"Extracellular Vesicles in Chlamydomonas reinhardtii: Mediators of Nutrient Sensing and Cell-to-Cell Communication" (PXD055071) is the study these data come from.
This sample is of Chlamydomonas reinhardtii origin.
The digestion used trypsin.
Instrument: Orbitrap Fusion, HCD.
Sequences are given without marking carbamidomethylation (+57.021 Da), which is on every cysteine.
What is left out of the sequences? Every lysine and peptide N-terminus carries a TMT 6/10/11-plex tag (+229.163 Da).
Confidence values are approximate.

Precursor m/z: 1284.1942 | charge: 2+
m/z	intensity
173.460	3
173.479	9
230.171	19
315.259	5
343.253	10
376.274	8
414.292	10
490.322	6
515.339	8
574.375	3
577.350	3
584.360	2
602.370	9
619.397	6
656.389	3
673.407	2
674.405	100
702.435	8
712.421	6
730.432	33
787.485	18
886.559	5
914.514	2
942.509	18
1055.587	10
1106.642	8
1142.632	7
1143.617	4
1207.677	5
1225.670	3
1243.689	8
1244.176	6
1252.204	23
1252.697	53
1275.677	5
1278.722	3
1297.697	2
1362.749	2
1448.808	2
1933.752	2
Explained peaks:
376.274  y1+
490.322  y2+
577.350  y3+
674.405  y4+
787.485  y5+
886.559  y6+
1106.642  y8+
1207.677  y9+
1278.722  y10+
343.253  b1+
414.292  b2+
515.339  b3+
602.370  b4+
730.432  b5+
942.509  b7+
1055.587  b8+
1142.632  b9+
656.389  y4-H2O+
584.360  b4-H2O+
712.421  b5-H2O+
315.259  a1+
574.375  a4+
702.435  a5+
914.514  a7+
1275.677  precursor-NH3++
230.171  whole tag
Ranking:
* LATSQPDLSM[Oxidation]ATGYVIPSNK | almost certain, 99%
Modified residues: oxidation on M10
Chemical formula: C107[13C]8H189N25[15N]2O36S
Error: +0.8 ppm
Share of listed intensity explained: 71%
Backbone bonds with an ion: 17 of 19
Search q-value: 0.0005
Neutral mass: 2566.374 Da